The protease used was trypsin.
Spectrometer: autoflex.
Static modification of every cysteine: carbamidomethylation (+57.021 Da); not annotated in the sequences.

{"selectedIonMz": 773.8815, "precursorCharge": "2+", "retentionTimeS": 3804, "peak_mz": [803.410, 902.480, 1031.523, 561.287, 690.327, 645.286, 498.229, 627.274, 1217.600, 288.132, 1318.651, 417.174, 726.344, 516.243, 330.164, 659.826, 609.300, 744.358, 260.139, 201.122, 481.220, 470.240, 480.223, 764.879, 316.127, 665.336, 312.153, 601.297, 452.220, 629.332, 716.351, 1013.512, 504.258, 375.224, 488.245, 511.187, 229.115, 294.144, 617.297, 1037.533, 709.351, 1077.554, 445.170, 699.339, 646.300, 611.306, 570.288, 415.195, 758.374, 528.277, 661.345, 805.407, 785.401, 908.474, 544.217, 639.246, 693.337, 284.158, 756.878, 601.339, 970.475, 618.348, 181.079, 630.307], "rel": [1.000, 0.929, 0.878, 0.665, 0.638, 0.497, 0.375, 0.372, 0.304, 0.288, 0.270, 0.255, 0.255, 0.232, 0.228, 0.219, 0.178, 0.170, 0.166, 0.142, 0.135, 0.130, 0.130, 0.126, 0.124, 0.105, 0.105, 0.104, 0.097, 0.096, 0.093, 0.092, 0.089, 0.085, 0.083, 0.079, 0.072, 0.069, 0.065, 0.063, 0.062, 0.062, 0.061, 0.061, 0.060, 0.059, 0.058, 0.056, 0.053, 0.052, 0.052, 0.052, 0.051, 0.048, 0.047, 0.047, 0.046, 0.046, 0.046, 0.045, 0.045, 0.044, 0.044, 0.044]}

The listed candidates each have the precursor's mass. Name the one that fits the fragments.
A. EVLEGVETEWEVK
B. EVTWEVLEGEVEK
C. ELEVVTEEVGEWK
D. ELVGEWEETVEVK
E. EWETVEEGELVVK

Candidate B. Tally of matched b and y ions: 5 for A, 17 for B, 1 for C, 2 for D and 5 for E.

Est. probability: 99%
Assignments:
| m/z | ion |
|---|---|
| 803.410 | y7 |
| 902.480 | y8 |
| 1031.523 | y9 |
| 561.287 | y5 |
| 690.327 | y6 |
| 645.286 | b5 |
| 498.229 | b4-18 |
| 627.274 | b5-18 |
| 1217.600 | y10 |
| 288.132 | internal TW |
| 1318.651 | y11 |
| 417.174 | internal TWE |
| 726.344 | b6-18 |
| 516.243 | b4 |
| 330.164 | b3 |
| 659.826 | y11^2+ |
| 609.300 | y10^2+ |
| 744.358 | b6 |
| 260.139 | internal TW-28 |
| 201.122 | a2 |
| 764.879 | prec-18^2+ |
| 316.127 | internal WE |
| 312.153 | b3-18 |
| 1013.512 | y9-18 |
| 504.258 | y4 |
| 375.224 | y3 |
| 488.245 | a4 |
| 229.115 | b2 |
| 709.351 | y12^2+ |
| 415.195 | internal WEV |
| 528.277 | internal WEVL |
| 785.401 | y7-18 |